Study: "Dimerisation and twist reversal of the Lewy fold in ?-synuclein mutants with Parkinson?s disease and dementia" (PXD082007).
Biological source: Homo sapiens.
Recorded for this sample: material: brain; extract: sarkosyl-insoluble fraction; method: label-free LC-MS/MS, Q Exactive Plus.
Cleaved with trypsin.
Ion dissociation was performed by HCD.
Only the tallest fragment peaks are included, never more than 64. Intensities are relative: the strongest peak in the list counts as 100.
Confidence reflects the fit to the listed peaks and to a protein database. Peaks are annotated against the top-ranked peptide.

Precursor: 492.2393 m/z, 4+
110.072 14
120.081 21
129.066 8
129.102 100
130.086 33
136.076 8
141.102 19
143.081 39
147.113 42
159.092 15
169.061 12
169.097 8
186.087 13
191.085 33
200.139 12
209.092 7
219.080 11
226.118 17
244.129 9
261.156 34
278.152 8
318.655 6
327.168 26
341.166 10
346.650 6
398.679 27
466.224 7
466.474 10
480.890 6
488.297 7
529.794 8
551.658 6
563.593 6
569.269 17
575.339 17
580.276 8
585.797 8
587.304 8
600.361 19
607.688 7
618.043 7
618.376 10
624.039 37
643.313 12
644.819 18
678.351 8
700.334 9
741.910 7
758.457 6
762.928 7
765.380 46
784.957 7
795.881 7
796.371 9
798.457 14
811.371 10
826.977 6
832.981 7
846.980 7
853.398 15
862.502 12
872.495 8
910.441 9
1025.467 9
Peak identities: 129.102 (y1-H2O); 147.113 (y1); 261.156 (y2); 130.086 (y1-NH3); 398.679 (b6++); 120.081 (immonium F); 569.269 (b14+++); 853.398 (b14++); 110.072 (immonium H); 643.313 (b10++); 200.139 (a2); 341.166 (b5++); 244.129 (y2-NH3); 580.276 (y5); 136.076 (immonium Y); 585.797 (y10++); 795.881 (b13++)
ID: NLRC(+57.02)HDVYRATFGDNK
ID confidence: fairly confident
Formula: C83H128N28O26S | Precursor error: +0.3 ppm | Cleavages seen: 7 of 15 | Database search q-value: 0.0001 | Protein: Prolyl endopeptidase-like (PREPL, Q4J6C6) | Location: 224-239 | Protein's organism: Homo sapiens | Neutral mass: 1964.928 Da | Order taken from the database: N1-H5, V7-A10, F12-G13